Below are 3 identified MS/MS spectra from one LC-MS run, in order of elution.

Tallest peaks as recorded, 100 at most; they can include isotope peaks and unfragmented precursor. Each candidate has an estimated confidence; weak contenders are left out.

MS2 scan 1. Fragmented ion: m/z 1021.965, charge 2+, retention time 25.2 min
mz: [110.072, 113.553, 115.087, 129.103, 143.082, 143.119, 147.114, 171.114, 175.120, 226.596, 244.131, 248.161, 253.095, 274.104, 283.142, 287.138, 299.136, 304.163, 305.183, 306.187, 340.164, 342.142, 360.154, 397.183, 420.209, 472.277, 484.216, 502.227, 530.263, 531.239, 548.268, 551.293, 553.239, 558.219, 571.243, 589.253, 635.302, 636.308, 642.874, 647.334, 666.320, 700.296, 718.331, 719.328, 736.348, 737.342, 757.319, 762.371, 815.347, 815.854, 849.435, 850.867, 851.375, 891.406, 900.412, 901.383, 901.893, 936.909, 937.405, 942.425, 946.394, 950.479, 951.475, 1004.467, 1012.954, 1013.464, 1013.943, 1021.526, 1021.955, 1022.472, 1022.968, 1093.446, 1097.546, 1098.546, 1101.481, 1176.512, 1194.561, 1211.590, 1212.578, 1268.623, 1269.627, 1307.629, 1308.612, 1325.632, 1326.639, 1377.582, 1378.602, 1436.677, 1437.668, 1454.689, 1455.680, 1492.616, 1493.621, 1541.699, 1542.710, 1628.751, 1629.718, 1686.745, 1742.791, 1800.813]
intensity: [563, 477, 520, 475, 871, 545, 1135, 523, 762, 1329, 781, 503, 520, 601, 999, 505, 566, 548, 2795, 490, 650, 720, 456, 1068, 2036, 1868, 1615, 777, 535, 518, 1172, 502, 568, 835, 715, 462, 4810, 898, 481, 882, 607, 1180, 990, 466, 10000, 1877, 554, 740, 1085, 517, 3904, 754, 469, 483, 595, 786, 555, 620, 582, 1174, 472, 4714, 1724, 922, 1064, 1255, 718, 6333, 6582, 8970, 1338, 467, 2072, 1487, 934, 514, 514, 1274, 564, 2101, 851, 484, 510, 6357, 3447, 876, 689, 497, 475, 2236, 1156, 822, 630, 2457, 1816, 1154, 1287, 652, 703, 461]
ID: AATGGGSSEGGNFTITSQDGTK, 99%
Mods: none | Monoisotopic mass: 2041.9189 Da | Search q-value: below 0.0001 | Neutral mass: 2041.915 Da | Order taken from the database: none
Ions assigned:
  147.114 y1
  248.161 y2
  305.183 y3
  420.209 y4
  548.268 y5
  635.302 y6
  736.348 y7
  849.435 y8
  950.479 y9
  1097.546 y10
  1211.590 y11
  1268.623 y12
  1325.632 y13
  1454.689 y14
  1541.699 y15
  1628.751 y16
  1742.791 y18
  900.412 y19++
  143.082 b2
  244.131 b3
  502.227 b7
  589.253 b8
  946.394 b12
  1093.446 b13
  129.103 y1-H2O
  530.263 y5-H2O
  531.239 y5-NH3
  718.331 y7-H2O
  1194.561 y11-NH3
  1307.629 y13-H2O
  1308.612 y13-NH3
  1436.677 y14-H2O
  891.406 y19-H2O++
  942.425 y20-NH3++
  283.142 b4-H2O
  340.164 b5-H2O
  397.183 b6-H2O
  484.216 b7-H2O
  571.243 b8-H2O
  700.296 b9-H2O
  757.319 b10-H2O
  1176.512 b14-H2O
  115.087 a2
  1012.954 parent-H2O++
  274.104 internal-SEG
  287.138 internal-ATGG
  306.187 y3 13C
  636.308 y6 13C
  719.328 y7-H2O 13C
  951.475 y9 13C
  1013.464 parent-H2O++ 13C
  1098.546 y10 13C
  1269.627 y12 13C
  1326.639 y13 13C
  1455.680 y14 13C
  1542.710 y15 13C

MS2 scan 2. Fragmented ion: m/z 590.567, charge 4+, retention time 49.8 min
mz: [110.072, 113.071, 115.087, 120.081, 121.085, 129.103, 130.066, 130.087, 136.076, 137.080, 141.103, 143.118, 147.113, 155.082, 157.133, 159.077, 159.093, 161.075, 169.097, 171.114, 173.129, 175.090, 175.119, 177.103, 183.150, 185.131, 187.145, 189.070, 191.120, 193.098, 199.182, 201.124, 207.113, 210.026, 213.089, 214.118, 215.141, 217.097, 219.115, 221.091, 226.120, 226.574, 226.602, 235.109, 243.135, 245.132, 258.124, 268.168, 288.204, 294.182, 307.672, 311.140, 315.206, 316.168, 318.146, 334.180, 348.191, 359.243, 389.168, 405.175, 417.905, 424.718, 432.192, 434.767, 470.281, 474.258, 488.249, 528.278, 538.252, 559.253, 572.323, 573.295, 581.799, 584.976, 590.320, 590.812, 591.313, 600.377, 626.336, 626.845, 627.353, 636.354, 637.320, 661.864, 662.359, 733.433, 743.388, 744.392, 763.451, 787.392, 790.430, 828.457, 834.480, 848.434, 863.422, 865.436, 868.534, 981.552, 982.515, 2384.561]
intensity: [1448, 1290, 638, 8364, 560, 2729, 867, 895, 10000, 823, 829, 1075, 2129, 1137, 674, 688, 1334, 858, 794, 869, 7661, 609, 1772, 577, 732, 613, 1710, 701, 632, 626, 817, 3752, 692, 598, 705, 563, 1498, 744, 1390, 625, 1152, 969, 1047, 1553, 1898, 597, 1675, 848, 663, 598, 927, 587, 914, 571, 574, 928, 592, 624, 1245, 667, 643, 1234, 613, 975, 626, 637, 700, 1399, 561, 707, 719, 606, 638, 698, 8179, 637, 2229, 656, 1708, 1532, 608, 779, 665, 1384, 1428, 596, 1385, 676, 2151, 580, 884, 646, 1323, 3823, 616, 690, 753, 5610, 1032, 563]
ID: YGTTIAPGLYAPVHQHFFIAR, 99%
Mods: none | Monoisotopic mass: 2358.2273 Da | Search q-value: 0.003 | Neutral mass: 2358.239 Da | Order taken from the database: Y1-G2, T3-A6, G8-L9, P12-V13, H14-Q15, H16-F18, I19-A20
Ions assigned:
  175.119 y1
  359.243 y3
  790.430 y6
  528.278 y8++
  626.336 y10++
  417.905 y10+++
  661.864 y11++
  743.388 y12++
  828.457 y14++
  584.976 y15+++
  221.091 b2
  636.354 y5-NH3
  405.175 b4-H2O
  193.098 a2
  348.191 internal-LYA
  110.072 imm. H
  120.081 imm. F
  136.076 imm. Y
  121.085 imm. F 13C
  137.080 imm. Y 13C

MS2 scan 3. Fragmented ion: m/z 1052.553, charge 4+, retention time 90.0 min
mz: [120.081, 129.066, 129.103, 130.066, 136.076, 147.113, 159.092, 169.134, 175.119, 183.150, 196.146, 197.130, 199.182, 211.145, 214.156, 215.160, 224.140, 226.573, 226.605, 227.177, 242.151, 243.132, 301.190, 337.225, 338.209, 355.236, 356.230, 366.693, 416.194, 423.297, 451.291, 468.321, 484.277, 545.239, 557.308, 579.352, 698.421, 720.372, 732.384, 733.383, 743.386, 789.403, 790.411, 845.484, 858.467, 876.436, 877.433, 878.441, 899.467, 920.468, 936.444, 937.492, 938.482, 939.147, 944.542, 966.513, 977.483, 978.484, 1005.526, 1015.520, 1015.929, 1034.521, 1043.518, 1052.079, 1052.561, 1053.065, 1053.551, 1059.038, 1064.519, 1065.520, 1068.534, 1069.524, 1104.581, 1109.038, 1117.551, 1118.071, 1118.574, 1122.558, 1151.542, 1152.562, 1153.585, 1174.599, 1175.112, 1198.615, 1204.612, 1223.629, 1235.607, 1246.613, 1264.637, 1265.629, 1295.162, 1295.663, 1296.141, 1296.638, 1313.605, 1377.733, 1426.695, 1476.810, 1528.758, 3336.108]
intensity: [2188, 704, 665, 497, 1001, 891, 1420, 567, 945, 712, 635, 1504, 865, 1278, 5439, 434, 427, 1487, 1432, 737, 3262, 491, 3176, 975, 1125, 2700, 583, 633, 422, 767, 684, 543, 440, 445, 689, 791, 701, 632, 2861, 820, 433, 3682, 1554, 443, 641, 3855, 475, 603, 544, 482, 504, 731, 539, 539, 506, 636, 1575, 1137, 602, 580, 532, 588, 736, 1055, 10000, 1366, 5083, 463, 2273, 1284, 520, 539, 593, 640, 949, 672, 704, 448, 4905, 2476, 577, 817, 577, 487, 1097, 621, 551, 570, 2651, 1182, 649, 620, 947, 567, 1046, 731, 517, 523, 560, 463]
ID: QILIEPIFAQWIQSAHGKTSYGFDVLLSSTSGPAFNAGR, 90%
Mods: none | Monoisotopic mass: 4206.1538 Da | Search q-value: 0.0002 | Neutral mass: 4206.183 Da | Order taken from the database: Q1-I2, E5-V25, P33-G38
Ions assigned:
  175.119 y1
  732.384 y7
  366.693 y7++
  789.403 y8
  876.436 y9
  977.483 y10
  1064.519 y11
  1151.542 y12
  1264.637 y13
  1377.733 y14
  242.151 b2
  355.236 b3
  468.321 b4
  1246.613 y13-H2O
  224.140 b2-H2O
  337.225 b3-H2O
  338.209 b3-NH3
  451.291 b4-NH3
  579.352 b5-H2O
  214.156 a2
  129.066 internal-AG
  183.150 internal-PI-CO
  199.182 internal-IL-CO
  211.145 internal-PI
  227.177 internal-IL
  557.308 internal-PIFAQ
  743.386 internal-PIFAQW
  120.081 imm. F
  136.076 imm. Y
  159.092 imm. W
  215.160 a2 13C
  733.383 y7 13C
  790.411 y8 13C
  877.433 y9 13C
  978.484 y10 13C
  1065.520 y11 13C
  1265.629 y13 13C

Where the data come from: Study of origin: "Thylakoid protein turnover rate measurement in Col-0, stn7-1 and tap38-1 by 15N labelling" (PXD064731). Sampled organism(s): Arabidopsis thaliana. Recorded for this sample: strain: Col-0; genotype: wild type; treatment: 15N metabolic labelling. Enzyme used for proteolysis: trypsin. Fragmentation by HCD; spectra measured on Orbitrap Exploris 240.